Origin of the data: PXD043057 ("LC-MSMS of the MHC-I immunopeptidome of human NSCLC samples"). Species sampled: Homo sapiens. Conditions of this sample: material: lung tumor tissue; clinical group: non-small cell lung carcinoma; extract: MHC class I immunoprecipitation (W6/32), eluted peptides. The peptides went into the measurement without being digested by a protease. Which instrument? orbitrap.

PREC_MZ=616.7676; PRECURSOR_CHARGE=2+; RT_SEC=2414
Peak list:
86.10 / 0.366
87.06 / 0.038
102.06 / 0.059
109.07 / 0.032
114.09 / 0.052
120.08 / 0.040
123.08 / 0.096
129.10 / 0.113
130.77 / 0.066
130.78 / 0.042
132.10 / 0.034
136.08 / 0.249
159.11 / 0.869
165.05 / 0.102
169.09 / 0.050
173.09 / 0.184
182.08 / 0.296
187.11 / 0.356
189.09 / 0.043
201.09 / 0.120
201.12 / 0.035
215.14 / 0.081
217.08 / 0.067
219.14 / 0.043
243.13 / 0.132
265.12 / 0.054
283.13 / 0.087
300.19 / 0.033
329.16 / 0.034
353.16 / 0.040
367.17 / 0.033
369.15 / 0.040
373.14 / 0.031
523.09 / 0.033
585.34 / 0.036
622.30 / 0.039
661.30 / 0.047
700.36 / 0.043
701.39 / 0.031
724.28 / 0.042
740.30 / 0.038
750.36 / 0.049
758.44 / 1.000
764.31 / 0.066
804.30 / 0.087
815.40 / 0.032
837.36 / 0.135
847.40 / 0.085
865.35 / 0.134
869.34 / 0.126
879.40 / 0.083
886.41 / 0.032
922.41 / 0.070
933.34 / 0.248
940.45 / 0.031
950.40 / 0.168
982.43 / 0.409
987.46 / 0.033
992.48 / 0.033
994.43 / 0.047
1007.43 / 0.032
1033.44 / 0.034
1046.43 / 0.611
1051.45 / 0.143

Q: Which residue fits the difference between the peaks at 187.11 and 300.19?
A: Observed difference: 113.08. Matching residue: leucine or isoleucine (L/I). Residue mass: 113.08.

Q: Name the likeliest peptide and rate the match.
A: SVIERDM[+15.9949]CTY
Conf.: secure

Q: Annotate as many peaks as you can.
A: 159.11 = a(2) | 1046.43 = y(8) | 982.43 = y(8)-CH4SO | 86.10 = imm(L/I) | 187.11 = b(2) | 182.08 = y(1) | 136.08 = imm(Y) | 933.34 = y(7) | 950.40 = b(8) | 1051.45 = b(9) | 243.13 = int. IE | 869.34 = y(7)-CH4SO | 283.13 = y(2) | 804.30 = y(6) | 847.40 = b(7) | 215.14 = int. IE-CO | 922.41 = a(8) | 102.06 = imm(E) | 265.12 = y(2)-H2O | 700.36 = b(6) | 740.30 = y(6)-CH4SO | 585.34 = b(5) | 1033.44 = b(9)-H2O | 987.46 = b(9)-CH4SO | 300.19 = b(3) | 886.41 = b(8)-CH4SO

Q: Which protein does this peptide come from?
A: Sciellin (SCEL, O95171), residues 614 to 623.

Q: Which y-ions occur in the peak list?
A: y1, y2, y6, y7 and y8.